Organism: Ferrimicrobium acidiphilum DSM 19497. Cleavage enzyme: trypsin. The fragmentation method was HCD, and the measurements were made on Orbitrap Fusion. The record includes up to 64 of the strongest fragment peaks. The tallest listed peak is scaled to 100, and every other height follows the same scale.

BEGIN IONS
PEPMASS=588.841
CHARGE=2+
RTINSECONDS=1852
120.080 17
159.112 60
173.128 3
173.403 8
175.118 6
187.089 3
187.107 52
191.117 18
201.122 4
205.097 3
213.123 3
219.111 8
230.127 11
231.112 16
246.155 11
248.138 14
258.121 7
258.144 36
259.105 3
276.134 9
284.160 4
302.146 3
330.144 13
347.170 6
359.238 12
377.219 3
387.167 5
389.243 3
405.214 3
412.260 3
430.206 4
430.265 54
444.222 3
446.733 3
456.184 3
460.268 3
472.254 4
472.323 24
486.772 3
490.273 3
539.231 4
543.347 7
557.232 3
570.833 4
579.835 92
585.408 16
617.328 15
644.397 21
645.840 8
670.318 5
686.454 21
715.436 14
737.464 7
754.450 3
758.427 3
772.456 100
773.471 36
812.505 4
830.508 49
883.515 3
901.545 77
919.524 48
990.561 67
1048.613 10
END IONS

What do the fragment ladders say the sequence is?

Precursor: m/z 588.841; charge: 2+; neutral mass: 1175.667 Da.

The y series goes from the C-terminus, and its starting value is water plus a proton (19.018):
y1 175.118: +156.100 = R
y2 246.155: +71.037 = A
y3 359.238: +113.083 = L/I
y4 472.323: +113.085 = L/I
y5 585.408: +113.085 = L/I
y6 686.454: +101.046 = T
y8 830.508: +144.054 = possibly G + S (order not shown)
y9 901.545: +71.037 = A
y10 1048.613: +147.068 = F
Beyond the last y ion, up to the whole peptide (MH+): 128.06 = Q

b series | from N-terminus | start H+ (1.007):
b2 276.134: +275.127 = possibly F + Q, or K + M(+15.99) (order not shown)
b3 347.170: +71.036 = A

Together the steps give QFA[gap 144.054]TLLLAR, with each open stretch written as its mass. Read L as L or I.

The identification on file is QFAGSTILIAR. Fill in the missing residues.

GS accounts for the 144.054 gap (calc. 144.053).
Calculated mass 1175.666 Da; observed 1175.667 Da.

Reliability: 0.99
Fragment matches:
y1	175.118
y2	246.155
y3	359.238
y4	472.323
y5	585.408
y6	686.454
y8	830.508
y9	901.545
y10	1048.613
b2	276.134
b3	347.170
b2-18	258.121
b2-17	259.105
b3-17	330.144
b4-17	387.167
a2	248.138
p-18(2+)	579.835
Imm-F	120.080
Apparently also in the isolation window: SVAFGATLPSVK/2 at m/z 588.83, with b2 187.107, b3 258.144, b4 405.214, y4 430.265, y5 543.347, y6 644.397, y7 715.436, y8 772.456, y9 919.524, y10 990.561